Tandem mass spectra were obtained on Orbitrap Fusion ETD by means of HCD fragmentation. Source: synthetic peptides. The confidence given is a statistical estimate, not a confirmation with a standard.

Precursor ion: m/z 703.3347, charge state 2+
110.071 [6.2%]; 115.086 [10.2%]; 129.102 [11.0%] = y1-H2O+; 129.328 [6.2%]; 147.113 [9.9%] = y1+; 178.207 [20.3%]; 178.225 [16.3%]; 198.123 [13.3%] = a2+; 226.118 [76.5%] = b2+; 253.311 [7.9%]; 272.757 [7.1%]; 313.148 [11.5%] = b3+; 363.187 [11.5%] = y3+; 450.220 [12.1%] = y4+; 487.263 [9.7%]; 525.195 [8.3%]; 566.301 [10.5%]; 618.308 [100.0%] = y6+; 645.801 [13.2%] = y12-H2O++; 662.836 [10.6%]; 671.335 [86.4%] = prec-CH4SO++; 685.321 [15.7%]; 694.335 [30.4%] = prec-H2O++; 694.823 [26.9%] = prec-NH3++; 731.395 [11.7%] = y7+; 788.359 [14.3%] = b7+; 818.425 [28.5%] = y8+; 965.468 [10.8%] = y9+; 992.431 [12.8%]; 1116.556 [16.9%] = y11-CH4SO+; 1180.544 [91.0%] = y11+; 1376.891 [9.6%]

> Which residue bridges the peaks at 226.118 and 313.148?
Gap of 87.030 observed, consistent with residue mass 87.032 for serine (S).

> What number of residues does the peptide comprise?
Its length is 13 residues.

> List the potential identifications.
{"PQSQM[Oxidation]SLPASSEK": "99%"}

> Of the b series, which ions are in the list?
b2, b3 and b7.